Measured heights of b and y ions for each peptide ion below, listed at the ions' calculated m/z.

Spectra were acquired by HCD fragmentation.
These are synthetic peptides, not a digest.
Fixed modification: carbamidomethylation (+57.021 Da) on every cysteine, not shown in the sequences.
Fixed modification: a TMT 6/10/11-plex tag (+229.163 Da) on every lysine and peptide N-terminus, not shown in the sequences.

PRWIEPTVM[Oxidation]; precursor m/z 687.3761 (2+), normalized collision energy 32
166.053, 55 y1
265.122, 26 y2
391.747, 4 b4²⁺
456.269, 44 b5²⁺
463.222, 28 y4
483.324, 6 b2
504.795, 30 b6²⁺
555.319, 100 b7²⁺
604.853, 71 b8²⁺
669.403, 6 b3
782.487, 16 b4
911.530, 87 b5
1008.583, 3 b6
1109.630, 46 b7
1208.699, 21 b8

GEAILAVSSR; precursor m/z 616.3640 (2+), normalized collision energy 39
175.119, 63 y1
262.151, 13 y2
287.192, 15 b1
349.183, 14 y3
416.234, 41 b2
448.251, 7 y4
487.271, 52 b3
519.289, 15 y5
600.355, 100 b4
632.373, 19 y6
713.440, 66 b5
745.457, 9 y7
784.477, 71 b6
816.494, 23 y8
883.545, 16 b7
945.536, 5 y9
970.577, 6 b8

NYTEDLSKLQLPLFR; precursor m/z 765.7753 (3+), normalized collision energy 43
175.119, 100 y1
322.187, 17 y2
344.213, 92 b1
435.271, 7 y3
507.276, 36 b2
532.324, 76 y4
608.324, 22 b3
622.408, 7 y8²⁺
645.408, 23 y5
665.924, 11 y9²⁺
705.387, 45 b8²⁺
722.466, 38 y10²⁺
737.367, 23 b4
761.930, 31 b9²⁺
773.467, 21 y6
779.980, 7 y11²⁺
825.959, 47 b10²⁺
844.501, 4 y12²⁺
852.394, 84 b5
882.501, 9 b11²⁺
886.551, 23 y7
895.025, 5 y13²⁺
965.478, 12 b6
976.556, 6 y14²⁺
1052.510, 10 b7
1061.103, 8 b14²⁺
1243.809, 3 y8
1330.841, 6 y9
1443.925, 2 y10

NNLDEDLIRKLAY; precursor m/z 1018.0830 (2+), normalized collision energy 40
182.081, 2 y1
344.213, 91 b1
458.256, 87 b2
553.368, 28 y7²⁺
571.340, 30 b3
610.882, 7 y8²⁺
656.857, 9 b9²⁺
675.403, 26 y9²⁺
686.367, 100 b4
723.460, 37 y4
789.459, 3 y11²⁺
815.410, 16 b5
835.486, 9 b10²⁺
879.561, 16 y5
892.028, 10 b11²⁺
927.546, 9 b12²⁺
930.437, 88 b6
992.645, 9 y6
1043.521, 25 b7
1105.729, 62 y7
1156.605, 11 b8
1220.756, 11 y8
1312.706, 5 b9
1349.799, 22 y9
1464.826, 6 y10
1577.910, 4 y11

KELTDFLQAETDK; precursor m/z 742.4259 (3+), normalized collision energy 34
294.218, 1 b1²⁺
296.679, 1 y3²⁺
358.739, 10 b2²⁺
376.276, 31 y1
415.281, 6 b3²⁺
460.748, 1 y6²⁺
465.805, 5 b4²⁺
491.303, 12 y2
523.318, 100 b5²⁺
587.428, 1 b1
592.350, 22 y3
596.853, 49 b6²⁺
653.395, 38 b7²⁺
716.471, 1 b2
717.424, 42 b8²⁺
721.393, 21 y4
752.942, 13 b9²⁺
792.430, 25 y5
817.464, 7 b10²⁺
829.555, 1 b3
867.988, 1 b11²⁺
920.489, 9 y6
925.501, 3 b12²⁺
1033.573, 3 y7
1045.629, 4 b5
1180.641, 3 y8
1192.698, 3 b6
1305.782, 3 b7

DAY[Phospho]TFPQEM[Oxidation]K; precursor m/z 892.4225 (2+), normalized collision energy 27
345.197, 100 b1
376.276, 35 y1
416.234, 25 b2
523.311, 31 y2
652.354, 17 y3
659.264, 31 b3
760.312, 28 b4
877.465, 85 y5
907.380, 86 b5
1024.533, 14 y6
1125.581, 10 y7
1132.491, 11 b7
1261.534, 13 b8
1368.611, 8 y8
1408.569, 7 b9
1439.648, 16 y9

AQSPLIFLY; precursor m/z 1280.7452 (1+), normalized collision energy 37
295.165, 2 y2
301.207, 39 b1
429.266, 72 b2
516.298, 77 b3
613.351, 12 b4
726.435, 100 b5
839.519, 45 b6
986.587, 17 b7
1099.671, 3 b8

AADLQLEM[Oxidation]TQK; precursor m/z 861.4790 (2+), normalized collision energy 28
301.207, 25 b1
372.244, 21 b2
376.276, 33 y1
487.271, 100 b3
504.334, 21 y2
600.355, 21 b4
605.382, 12 y3
728.414, 29 b5
752.417, 8 y4
841.498, 21 b6
881.460, 8 y5
970.541, 12 b7
994.544, 4 y6
1235.687, 12 y8

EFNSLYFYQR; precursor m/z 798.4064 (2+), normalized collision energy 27
175.119, 91 y1
303.178, 12 y2
359.213, 90 b1
466.241, 19 y3
506.281, 32 b2
613.309, 19 y4
620.324, 29 b3
707.356, 23 b4
776.373, 36 y5
820.440, 57 b5
889.457, 13 y6
976.489, 100 y7
983.504, 64 b6
1090.532, 24 y8
1130.572, 48 b7
1237.600, 35 y9
1293.635, 18 b8
1421.694, 16 b9

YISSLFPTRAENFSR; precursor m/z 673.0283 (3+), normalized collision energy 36
175.119, 83 y1
262.151, 10 y2
393.234, 47 b1
409.219, 10 y3
440.225, 5 y7²⁺
490.749, 1 y8²⁺
506.318, 24 b2
523.262, 34 y4
539.275, 17 y9²⁺
593.350, 21 b3
647.871, 11 b9²⁺
652.305, 9 y5
669.352, 11 y11²⁺
680.382, 99 b4
683.390, 2 b10²⁺
712.868, 10 y12²⁺
723.342, 37 y6
747.911, 29 b11²⁺
756.384, 44 y13²⁺
793.466, 100 b5
804.933, 46 b12²⁺
812.926, 45 y14²⁺
878.467, 21 b13²⁺
921.983, 40 b14²⁺
940.534, 48 b6
980.491, 1 y8
1077.544, 6 y9
1138.635, 2 b8
1337.696, 5 y11
1608.858, 2 b12

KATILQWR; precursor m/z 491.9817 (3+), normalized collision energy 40
175.119, 78 y1
294.218, 21 b1²⁺
329.736, 17 b2²⁺
361.198, 15 y2
380.260, 100 b3²⁺
436.802, 93 b4²⁺
489.257, 13 y3
493.344, 56 b5²⁺
557.373, 29 b6²⁺
587.428, 5 b1
602.341, 24 y4
650.413, 10 b7²⁺
715.425, 15 y5
759.513, 13 b3
816.473, 18 y6
872.597, 9 b4
887.510, 34 y7
985.681, 8 b5
1113.740, 2 b6

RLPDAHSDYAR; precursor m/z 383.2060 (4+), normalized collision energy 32
175.119, 22 y1
193.639, 6 b1²⁺
246.156, 12 y2
250.181, 3 b2²⁺
298.708, 1 b3²⁺
307.182, 9 b6³⁺
336.193, 3 b7³⁺
356.221, 100 b4²⁺
374.535, 9 b8³⁺
374.672, 5 y6²⁺
386.271, 1 b1
391.740, 30 b5²⁺
409.219, 40 y3
460.269, 14 b6²⁺
503.785, 1 b7²⁺
516.231, 2 y9²⁺
524.246, 20 y4
561.299, 7 b8²⁺
611.278, 26 y5
711.435, 6 b4
748.337, 1 y6
782.472, 4 b5